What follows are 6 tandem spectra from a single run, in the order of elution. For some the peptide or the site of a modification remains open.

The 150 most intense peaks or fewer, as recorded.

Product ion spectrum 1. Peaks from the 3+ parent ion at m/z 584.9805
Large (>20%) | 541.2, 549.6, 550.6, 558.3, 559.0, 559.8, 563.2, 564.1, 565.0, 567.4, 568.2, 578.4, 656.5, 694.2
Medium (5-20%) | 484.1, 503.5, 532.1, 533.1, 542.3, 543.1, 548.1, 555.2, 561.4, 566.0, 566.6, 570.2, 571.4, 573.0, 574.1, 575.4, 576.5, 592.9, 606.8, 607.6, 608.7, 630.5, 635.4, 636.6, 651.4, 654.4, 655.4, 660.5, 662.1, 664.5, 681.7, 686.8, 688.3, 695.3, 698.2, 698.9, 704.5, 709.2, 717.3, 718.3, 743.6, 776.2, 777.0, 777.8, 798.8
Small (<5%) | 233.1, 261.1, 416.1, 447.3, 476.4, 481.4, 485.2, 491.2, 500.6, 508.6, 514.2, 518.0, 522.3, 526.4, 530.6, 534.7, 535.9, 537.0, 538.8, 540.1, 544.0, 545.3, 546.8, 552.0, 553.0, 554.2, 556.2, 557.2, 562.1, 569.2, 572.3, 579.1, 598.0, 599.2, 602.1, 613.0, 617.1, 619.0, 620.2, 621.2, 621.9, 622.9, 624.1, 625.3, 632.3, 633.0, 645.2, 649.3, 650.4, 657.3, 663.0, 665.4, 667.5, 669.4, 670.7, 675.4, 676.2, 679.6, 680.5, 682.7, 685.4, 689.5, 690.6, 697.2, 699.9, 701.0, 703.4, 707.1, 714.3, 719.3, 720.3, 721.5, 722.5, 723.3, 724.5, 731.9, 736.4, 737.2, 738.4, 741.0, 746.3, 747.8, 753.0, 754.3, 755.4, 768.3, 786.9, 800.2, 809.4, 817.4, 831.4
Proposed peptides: unidentified

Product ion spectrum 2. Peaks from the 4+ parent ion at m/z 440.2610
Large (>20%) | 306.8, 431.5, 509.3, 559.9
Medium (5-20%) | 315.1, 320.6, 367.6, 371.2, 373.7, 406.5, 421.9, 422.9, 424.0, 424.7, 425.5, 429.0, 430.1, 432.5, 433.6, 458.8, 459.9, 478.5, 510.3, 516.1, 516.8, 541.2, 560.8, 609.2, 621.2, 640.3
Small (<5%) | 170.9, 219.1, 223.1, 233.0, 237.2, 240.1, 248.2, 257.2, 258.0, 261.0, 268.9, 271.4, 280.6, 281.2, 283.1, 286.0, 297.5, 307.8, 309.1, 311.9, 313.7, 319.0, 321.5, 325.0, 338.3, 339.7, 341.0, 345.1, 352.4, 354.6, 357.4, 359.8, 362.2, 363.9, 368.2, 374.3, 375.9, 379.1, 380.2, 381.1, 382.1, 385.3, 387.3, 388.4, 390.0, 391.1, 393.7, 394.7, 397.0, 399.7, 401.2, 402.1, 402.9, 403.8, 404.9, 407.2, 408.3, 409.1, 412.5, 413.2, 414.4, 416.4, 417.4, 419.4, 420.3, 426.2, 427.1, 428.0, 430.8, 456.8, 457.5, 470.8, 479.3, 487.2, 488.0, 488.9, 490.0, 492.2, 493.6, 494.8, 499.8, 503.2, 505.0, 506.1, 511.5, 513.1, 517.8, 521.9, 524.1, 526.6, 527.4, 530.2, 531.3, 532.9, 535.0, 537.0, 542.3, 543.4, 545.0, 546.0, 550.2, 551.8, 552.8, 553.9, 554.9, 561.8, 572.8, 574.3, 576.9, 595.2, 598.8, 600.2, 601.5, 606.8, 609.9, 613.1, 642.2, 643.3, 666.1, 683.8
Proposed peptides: {"GLRTIVTTLQD[Carbamidomethyl]SIRK": "70%"}
Annotation: 559.9 (y9(2+)) | 509.3 (y8(2+)) | 373.7 (y9(3+)) | 421.9 (b8(2+)) | 458.8 (y7(2+)) | 371.2 (b7(2+))

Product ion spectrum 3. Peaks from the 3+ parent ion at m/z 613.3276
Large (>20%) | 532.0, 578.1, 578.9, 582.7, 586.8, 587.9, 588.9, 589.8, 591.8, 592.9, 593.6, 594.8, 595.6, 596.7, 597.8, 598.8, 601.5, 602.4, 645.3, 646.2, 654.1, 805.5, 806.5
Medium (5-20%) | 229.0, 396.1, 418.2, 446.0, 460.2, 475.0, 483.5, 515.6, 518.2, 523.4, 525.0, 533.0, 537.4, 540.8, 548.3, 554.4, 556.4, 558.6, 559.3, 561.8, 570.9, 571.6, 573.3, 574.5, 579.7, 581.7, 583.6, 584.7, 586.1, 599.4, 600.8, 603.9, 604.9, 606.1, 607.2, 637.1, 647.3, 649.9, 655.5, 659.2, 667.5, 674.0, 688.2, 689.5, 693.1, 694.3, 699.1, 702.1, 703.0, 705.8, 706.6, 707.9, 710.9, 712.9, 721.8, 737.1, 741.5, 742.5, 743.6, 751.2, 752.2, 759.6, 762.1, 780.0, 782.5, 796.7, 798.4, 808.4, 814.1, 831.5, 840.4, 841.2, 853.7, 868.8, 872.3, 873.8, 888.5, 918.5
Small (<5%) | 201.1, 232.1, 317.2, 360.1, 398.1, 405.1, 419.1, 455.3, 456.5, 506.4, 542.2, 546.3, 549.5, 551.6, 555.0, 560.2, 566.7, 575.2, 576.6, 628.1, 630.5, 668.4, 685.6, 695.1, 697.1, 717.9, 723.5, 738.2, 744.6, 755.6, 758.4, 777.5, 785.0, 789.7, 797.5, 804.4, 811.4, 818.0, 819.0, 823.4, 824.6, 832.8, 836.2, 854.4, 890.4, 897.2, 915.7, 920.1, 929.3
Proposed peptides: not identified

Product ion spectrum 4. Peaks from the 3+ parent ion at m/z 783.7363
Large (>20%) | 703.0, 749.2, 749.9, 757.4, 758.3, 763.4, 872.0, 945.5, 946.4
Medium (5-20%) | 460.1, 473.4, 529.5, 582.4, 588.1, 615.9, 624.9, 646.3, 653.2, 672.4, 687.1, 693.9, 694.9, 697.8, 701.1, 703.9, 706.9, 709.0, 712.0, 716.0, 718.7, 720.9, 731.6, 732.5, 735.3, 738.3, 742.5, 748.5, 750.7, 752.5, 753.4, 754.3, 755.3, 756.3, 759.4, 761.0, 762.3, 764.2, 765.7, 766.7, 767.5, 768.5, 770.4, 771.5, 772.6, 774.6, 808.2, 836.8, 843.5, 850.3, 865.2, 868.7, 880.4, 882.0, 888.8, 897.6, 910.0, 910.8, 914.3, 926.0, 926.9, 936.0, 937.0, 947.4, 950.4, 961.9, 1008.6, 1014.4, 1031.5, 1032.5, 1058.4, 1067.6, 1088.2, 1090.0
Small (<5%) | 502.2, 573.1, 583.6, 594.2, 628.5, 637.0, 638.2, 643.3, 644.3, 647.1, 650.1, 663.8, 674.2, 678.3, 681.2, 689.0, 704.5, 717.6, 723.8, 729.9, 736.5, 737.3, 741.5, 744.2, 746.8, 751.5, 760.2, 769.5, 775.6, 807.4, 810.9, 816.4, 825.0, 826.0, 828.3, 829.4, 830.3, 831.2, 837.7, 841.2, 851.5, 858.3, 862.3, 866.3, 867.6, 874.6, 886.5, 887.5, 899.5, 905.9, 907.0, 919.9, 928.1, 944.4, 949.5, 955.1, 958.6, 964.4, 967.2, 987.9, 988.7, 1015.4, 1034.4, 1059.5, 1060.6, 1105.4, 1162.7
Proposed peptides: no reliable match

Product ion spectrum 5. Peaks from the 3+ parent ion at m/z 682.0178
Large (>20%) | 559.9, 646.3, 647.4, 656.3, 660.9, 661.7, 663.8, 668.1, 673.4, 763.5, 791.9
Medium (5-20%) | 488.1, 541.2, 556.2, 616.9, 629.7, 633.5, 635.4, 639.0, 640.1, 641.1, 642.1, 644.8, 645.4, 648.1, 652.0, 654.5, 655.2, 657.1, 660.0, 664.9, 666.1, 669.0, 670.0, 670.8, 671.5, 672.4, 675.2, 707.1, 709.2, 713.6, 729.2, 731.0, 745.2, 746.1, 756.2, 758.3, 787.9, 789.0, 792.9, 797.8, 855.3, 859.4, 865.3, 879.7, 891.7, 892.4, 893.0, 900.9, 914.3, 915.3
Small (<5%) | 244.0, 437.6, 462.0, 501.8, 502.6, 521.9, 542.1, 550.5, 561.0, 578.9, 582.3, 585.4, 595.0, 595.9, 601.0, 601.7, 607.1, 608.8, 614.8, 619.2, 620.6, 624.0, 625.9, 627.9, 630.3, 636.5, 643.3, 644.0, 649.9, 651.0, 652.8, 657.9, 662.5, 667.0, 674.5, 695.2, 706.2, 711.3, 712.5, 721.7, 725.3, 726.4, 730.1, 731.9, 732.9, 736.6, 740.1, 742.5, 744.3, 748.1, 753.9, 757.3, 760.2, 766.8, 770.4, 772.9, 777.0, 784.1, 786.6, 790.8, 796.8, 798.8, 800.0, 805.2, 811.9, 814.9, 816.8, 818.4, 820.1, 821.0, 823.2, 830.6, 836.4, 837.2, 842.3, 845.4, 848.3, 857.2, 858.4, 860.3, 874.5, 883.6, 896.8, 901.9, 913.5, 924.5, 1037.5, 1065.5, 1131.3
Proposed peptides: {"[Carbamidomethyl]-SVQALIADFQGTPTFTYK": "30%"}
Annotation: 756.2 (y6) | 900.9 (y16(2+)) | 757.3 (y6+i)

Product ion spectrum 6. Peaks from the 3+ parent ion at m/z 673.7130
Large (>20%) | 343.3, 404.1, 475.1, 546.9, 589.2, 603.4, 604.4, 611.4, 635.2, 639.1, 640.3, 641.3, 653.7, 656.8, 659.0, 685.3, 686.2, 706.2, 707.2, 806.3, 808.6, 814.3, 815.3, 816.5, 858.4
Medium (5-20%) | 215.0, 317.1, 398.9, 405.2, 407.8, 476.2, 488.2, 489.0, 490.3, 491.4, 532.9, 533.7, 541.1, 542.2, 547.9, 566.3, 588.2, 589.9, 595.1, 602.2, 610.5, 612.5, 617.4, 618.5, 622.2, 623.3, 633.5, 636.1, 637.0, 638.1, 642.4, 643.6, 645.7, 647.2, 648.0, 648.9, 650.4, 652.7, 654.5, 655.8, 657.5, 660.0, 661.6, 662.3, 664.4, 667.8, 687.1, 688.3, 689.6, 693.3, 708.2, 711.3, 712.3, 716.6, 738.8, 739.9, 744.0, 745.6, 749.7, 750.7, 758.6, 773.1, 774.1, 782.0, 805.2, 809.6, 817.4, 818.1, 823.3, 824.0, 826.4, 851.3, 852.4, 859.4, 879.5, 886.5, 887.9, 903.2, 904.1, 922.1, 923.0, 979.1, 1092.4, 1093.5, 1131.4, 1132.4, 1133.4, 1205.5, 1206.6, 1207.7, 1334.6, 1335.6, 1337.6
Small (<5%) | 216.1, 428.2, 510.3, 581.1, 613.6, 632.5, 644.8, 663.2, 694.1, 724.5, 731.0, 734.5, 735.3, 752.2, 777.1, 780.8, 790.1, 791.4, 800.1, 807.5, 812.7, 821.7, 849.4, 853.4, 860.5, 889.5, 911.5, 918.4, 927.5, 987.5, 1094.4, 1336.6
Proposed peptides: {"LTAVQEISHLIEPLASAAR": "99%"}
Annotation: 603.4 (b11(2+)) | 685.3 (y7) | 814.3 (y8) | 343.3 (y7(2+)) | 659.0 (b12-H2O(2+)) | 686.2 (y7+i) | 546.9 (b10(2+)) | 808.6 (b15(2+)) | 404.1 (y4) | 475.1 (y5) | 815.3 (y8+i) | 589.2 (y11(2+)) | 1092.4 (b10) | 407.8 (y8(2+)) | 1334.6 (b12) | 1335.6 (b12+i) | 903.2 (y17(2+)) | 773.1 (b14(2+)) | 1205.5 (b11) | 716.6 (b13(2+)) | 476.2 (y5+i) | 490.3 (b9(2+)) | 1093.5 (b10+i) | 317.1 (y3) | 215.0 (b2) | 1206.6 (b11+i) | 588.2 (y6) | 818.1 (y15(2+)) | 405.2 (y4+i) | 927.5 (y9)

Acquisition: Protease: trypsin. How were the ions fragmented? By CID. MS2 resolution: low (0.5 m/z tolerance).